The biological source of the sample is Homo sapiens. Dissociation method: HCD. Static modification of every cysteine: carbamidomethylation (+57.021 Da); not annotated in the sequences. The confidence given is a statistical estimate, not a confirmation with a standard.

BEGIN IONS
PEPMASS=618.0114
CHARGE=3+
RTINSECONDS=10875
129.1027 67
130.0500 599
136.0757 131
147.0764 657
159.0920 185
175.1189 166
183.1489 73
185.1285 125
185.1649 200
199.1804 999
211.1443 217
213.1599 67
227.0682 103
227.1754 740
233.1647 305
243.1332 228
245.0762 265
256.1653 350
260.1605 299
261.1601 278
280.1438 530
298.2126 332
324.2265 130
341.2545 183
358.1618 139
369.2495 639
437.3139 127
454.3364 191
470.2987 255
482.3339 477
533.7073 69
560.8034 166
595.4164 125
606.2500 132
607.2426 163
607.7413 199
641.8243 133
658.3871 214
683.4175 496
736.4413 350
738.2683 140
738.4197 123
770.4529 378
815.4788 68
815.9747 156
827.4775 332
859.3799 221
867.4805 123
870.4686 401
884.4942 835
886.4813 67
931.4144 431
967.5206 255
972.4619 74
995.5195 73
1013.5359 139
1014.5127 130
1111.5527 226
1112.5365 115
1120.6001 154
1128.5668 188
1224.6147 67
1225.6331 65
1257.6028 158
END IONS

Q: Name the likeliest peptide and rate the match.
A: LLAALLEDEGGSGRPLLQ [99%]

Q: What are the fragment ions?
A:
130.0500	y1-NH3
147.0764	y1
183.1489	int(PL-CO)
185.1285	int(LA)
199.1804	a2
211.1443	int(PL)
227.0682	int(ED-H2O)
227.1754	b2
243.1332	y2-NH3
245.0762	int(ED)
256.1653	int(LAA)
260.1605	y2
298.2126	b3
324.2265	int(PLL)
341.2545	a4
358.1618	int(LED)
369.2495	b4
454.3364	a5
470.2987	y4
482.3339	b5
595.4164	b6
683.4175	y6
770.4529	y7
827.4775	y8
884.4942	y9
995.5195	y10-H2O
1013.5359	y10
1128.5668	y11
1257.6028	y12

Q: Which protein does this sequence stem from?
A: Talin-1 (TLN1, Q9Y490), residues 593 to 610.

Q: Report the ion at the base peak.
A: m/z 199.1804 = a2; the first 2 residues (LL), charge 1+, minus CO.

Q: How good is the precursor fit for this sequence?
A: The m/z calculates to 618.0107, so the error is +1.2 ppm.

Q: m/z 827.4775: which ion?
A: m/z 827.4775 is identified as y8, representing the last 8 residues (GSGRPLLQ), charge 1+.